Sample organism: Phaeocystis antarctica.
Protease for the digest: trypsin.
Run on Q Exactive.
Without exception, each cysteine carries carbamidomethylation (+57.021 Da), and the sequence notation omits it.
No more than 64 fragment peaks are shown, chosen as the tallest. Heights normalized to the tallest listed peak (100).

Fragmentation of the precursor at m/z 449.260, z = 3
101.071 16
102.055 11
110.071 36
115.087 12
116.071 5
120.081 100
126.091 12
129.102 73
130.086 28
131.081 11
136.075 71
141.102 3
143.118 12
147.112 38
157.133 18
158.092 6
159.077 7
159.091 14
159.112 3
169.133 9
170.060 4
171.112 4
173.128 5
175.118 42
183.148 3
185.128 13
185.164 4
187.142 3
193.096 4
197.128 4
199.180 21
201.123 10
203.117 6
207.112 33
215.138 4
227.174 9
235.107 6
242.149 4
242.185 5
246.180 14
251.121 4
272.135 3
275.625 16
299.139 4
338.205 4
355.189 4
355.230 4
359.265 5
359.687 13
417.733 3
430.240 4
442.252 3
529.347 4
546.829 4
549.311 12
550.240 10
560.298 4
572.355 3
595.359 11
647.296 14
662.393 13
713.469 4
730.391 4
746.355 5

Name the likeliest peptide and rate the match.
FMRDPVQILVK
Chance of being right: 0.99

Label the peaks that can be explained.
147.112,y1+
246.180,y2+
359.265,y3+
550.240,b4+
275.625,b4++
647.296,b5+
129.102,y1-H2O+
130.086,y1-NH3+
251.121,a2+
355.230,int QIL
101.071,Q immonium
120.081,F immonium

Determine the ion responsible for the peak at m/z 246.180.
m/z 246.180 is assigned as y2+, that is, the last 2 residues (VK), charge 1+.

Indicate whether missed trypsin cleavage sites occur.
Total missed: 1 (after R3).

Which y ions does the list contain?
y1, y2 and y3.

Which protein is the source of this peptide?
RNA helicase (PANT1444_LOCUS18692, A0A6T7TRS1), residues 216 to 226 (shared; other genes: 1).